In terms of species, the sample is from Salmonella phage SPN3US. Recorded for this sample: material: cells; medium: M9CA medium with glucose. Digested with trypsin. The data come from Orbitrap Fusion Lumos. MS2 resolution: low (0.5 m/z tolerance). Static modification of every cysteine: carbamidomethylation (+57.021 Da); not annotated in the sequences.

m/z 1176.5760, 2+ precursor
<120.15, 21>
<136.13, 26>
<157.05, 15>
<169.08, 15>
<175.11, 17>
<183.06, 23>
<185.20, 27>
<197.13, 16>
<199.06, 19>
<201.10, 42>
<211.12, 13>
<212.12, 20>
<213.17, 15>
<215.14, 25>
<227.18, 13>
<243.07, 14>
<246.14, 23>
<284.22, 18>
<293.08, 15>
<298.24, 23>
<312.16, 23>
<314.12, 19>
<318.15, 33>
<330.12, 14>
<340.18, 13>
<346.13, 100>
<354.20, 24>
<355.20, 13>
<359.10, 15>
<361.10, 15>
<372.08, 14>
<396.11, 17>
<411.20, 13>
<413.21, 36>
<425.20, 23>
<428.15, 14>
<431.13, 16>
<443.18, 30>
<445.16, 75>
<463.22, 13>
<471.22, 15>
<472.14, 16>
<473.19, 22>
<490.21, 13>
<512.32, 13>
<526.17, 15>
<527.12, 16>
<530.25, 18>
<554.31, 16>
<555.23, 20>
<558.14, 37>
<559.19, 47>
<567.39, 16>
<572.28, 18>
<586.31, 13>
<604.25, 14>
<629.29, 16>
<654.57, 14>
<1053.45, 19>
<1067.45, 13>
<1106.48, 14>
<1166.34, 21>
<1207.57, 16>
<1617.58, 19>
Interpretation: EIEAEYPISITGMLMDAIEAR [0.99]
Calculated mass: 2351.1389 Da
Error: -0.6 ppm
Backbone bonds with an ion: 10 of 20
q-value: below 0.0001
Observed mass: 2351.137 Da
Peak assignments:
175.11	y1
246.14	y2
559.19	y5
1106.48	y10
1207.57	y11
604.25	y11^2
1617.58	y15
243.07	b2
372.08	b3
443.18	b4
572.28	b5
157.05	y1-18
471.22	y4-17
354.20	b3-18
425.20	b4-18
215.14	a2
136.13	immonium Y